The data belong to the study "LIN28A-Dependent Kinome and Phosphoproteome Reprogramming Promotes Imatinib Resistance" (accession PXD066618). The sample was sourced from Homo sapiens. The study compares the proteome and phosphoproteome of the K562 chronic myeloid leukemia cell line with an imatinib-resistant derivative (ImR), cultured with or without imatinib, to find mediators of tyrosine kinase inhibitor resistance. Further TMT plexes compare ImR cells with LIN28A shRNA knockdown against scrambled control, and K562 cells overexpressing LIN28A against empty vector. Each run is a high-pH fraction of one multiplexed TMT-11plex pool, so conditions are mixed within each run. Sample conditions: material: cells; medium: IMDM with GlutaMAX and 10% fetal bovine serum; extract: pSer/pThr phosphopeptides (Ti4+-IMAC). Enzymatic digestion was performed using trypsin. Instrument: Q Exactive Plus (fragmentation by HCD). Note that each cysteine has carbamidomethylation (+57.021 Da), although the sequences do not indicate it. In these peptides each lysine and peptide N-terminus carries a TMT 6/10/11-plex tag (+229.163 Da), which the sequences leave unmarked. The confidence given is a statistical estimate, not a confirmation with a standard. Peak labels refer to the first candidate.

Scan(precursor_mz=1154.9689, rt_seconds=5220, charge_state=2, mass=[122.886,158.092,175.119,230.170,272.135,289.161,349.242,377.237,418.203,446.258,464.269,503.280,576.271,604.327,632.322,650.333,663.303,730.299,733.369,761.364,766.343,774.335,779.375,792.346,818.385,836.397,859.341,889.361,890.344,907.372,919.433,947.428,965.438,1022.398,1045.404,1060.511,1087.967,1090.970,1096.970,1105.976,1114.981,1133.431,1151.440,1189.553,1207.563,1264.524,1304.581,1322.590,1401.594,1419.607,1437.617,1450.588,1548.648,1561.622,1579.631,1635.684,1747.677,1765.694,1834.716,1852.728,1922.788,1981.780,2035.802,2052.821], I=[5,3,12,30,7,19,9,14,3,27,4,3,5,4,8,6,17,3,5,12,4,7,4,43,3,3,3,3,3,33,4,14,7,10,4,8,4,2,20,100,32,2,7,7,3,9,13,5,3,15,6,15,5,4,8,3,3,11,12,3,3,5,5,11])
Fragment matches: 175.12 [y(1)]; 289.16 [y(2)]; 418.20 [y(3)]; 576.27 [y(5)]; 663.30 [y(6)]; 792.35 [y(7)]; 907.37 [y(8)]; 1022.40 [y(9)]; 1151.44 [y(10)]; 1264.52 [y(11)]; 1450.59 [y(13)]; 1579.63 [y(14)]; 1765.69 [y(16)]; 377.24 [b(1)]; 730.30 [b(4)]; 859.34 [b(5)]; 1045.40 [b(7)]; 158.09 [y(1)-NH3]; 272.14 [y(2)-NH3]; 774.34 [y(7)-H2O]; 889.36 [y(8)-H2O]; 890.34 [y(8)-NH3]; 1133.43 [y(10)-H2O]; 1561.62 [y(14)-H2O]; 1747.68 [y(16)-H2O]; 1834.72 [y(17)-H3PO4]; 446.26 [b(2)-H3PO4]; 503.28 [b(3)-H3PO4]; 632.32 [b(4)-H3PO4]; 761.36 [b(5)-H3PO4]; 818.39 [b(6)-H3PO4]; 947.43 [b(7)-H3PO4]; 1060.51 [b(8)-H3PO4]; 1189.55 [b(9)-H3PO4]; 1304.58 [b(10)-H3PO4]; 1419.61 [b(11)-H3PO4]; 1548.65 [b(12)-H3PO4]; 1635.68 [b(13)-H3PO4]; 1922.79 [b(16)-H3PO4]; 349.24 [a(1)]; 1105.98 [prec-H3PO4(2+)]; 230.17 [intact tag]
Call: FS(ph)GEEGEIEDDESGTENR
P(correct): 99%
Not ruled out: none
Modifications: phosphorylation on S2 | Chemical formula: C87[13C]4H139N23[15N]O44P | Calculated mass: 2307.9219 Da | Explained intensity: 78% | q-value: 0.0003 | Source protein: Thyroid hormone receptor-associated protein 3 (THRAP3, Q9Y2W1) | Location: 927-944 | Organism: Homo sapiens | Observed mass: 2307.923 Da